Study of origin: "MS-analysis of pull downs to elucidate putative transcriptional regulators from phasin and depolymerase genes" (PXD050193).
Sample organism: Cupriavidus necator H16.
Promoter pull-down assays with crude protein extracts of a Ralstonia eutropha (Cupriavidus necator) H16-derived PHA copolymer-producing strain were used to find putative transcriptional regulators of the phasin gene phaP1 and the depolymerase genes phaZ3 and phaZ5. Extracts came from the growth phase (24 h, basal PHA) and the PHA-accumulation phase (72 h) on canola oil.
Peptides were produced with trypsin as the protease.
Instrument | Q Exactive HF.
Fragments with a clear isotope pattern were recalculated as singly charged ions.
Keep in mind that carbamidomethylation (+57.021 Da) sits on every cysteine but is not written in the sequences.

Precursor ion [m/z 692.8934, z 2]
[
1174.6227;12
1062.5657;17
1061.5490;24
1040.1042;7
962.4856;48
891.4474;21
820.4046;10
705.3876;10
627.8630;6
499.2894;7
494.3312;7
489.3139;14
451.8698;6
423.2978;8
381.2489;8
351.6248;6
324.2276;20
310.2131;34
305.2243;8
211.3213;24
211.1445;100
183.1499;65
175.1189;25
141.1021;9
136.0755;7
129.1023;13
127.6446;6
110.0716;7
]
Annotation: 175.12 y(1) | 183.15 a(2) | 211.14 b(2) | 310.21 int PLV | 324.23 b(3) | 381.25 int PLVA | 423.30 b(4) | 489.31 y(4) | 494.33 b(5) | 705.39 y(6) | 820.40 y(7) | 891.45 y(8) | 962.49 y(9) | 1061.55 y(10) | 1174.62 y(11)
ID: IPLVAADTDSVKR
Match probability: 0.99
Elemental formula: C60H105N17O20
Matched intensity: 77%
Backbone bonds with an ion: 8 of 12
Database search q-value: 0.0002
Protein: ABC transporter substrate-binding protein (H16_A1399, Q0KBT6)
Protein positions: 243-255
Species: Cupriavidus necator
Measured neutral mass: 1383.772 Da
Stretches of unproven order: I1-P2, T8-D9, S10-K12